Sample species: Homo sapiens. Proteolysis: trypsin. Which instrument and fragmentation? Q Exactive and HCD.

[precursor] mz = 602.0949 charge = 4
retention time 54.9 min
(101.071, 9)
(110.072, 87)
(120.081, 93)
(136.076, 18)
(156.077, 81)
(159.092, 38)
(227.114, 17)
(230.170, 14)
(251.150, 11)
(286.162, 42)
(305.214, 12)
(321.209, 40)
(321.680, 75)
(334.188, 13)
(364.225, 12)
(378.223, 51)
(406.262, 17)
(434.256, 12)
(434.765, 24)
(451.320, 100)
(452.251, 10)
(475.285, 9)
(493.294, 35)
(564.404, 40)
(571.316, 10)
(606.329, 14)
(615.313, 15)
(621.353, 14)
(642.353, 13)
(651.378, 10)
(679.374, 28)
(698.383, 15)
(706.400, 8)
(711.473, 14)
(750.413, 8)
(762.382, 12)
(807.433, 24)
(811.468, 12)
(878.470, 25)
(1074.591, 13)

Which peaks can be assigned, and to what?
451.320  y1
120.081  immonium F
110.072  immonium H
564.404  y2
159.092  immonium W
493.294  b2
679.374  b3
878.470  b6
807.433  b5
406.262  b1
711.473  y3
606.329  b9++
1074.591  b8
334.188  int(PVH)
305.214  intact tag
251.150  int(HL)
651.378  a3
475.285  b2-H2O
101.071  immonium Q
750.413  b4

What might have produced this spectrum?
- [TMTpro]-TSWAGAPVHLGQGQFLK[TMTpro] (prob. 99%)

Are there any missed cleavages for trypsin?
No.